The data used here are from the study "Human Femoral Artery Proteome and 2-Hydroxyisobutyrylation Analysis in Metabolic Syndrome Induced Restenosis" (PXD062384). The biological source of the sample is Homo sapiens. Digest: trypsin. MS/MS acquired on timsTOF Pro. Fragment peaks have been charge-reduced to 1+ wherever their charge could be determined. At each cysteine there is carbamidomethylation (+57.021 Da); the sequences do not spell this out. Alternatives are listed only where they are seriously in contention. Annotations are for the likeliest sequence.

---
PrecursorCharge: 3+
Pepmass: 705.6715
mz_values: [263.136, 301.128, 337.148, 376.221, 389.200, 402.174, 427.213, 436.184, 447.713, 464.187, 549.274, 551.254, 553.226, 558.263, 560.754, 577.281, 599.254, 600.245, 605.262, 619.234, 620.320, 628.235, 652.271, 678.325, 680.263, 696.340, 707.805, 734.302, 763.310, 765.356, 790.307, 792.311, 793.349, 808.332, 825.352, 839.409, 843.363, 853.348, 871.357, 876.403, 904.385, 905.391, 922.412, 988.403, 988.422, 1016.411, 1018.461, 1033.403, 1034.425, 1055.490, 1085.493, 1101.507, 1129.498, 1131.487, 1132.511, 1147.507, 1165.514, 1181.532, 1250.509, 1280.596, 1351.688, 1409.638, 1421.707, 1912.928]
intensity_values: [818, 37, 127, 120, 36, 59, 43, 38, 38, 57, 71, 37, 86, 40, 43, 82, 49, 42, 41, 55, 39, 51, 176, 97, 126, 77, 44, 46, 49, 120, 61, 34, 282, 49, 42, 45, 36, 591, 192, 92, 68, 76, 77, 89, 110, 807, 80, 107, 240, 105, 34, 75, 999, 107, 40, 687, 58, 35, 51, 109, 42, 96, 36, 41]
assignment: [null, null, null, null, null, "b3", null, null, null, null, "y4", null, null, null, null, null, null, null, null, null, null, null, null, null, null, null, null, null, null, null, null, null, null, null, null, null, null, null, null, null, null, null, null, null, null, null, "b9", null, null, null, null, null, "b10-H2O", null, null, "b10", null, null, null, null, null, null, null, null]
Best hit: TNWFEPVGSEYKQVM[Oxidation]QR, uncertain, 40%; or THTHTGMHTQTHRERER, outside chance, 15%; or anything else, uncertain, 45%
Measured neutral mass: 2113.993 Da